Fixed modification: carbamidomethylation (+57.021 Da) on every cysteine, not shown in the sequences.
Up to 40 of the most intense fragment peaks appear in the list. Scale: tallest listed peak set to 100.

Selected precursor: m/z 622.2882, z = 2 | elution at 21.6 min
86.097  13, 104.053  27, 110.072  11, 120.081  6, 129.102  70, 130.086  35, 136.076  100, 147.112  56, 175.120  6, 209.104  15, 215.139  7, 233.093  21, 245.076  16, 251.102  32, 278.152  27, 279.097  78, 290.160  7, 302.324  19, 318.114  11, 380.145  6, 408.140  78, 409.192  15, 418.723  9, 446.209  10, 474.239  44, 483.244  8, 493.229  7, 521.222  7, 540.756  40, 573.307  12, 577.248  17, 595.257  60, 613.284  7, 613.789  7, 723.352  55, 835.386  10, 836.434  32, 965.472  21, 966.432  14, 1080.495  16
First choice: YDEIKGEMMK
Confidence in the match: 99%
Also possible: none
PTMs: none
Elemental formula: C53H86N12O18S2
Calculated monoisotopic mass: 1242.5624 Da
Error: -0.5 ppm
Bonds covered: 8 of 9
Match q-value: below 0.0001
Species: Giardia duodenalis
Peak labels: imm. L/I (86.097), imm. M (104.053), y1-H2O (129.102), y1-NH3 (130.086), imm. Y (136.076), y1 (147.112), int. DE (245.076), a2 (251.102), y2 (278.152), b2 (279.097), int. GEM (318.114), a3 (380.145), b3 (408.140), y3 (409.192), y7^2 (418.723), int. KGEM (446.209), y8-H2O^2 (474.239), y8^2 (483.244), a4 (493.229), b4 (521.222), y9^2 (540.756), y5-H2O (577.248), y5 (595.257), p-H2O^2 (613.284), p-H2O^2+i (613.789), y6 (723.352), b7 (835.386), y7 (836.434), y8 (965.472), b8 (966.432), y9 (1080.495)

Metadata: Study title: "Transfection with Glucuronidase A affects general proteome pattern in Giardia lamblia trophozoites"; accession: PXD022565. Sample species: Giardia duodenalis assemblage B. Sample details: strain: WBC6; material: trophozoites; genotype: wild type (untransfected); medium: modified TYI-S-33. Digested with trypsin. Acquisition: HCD on Q Exactive HF.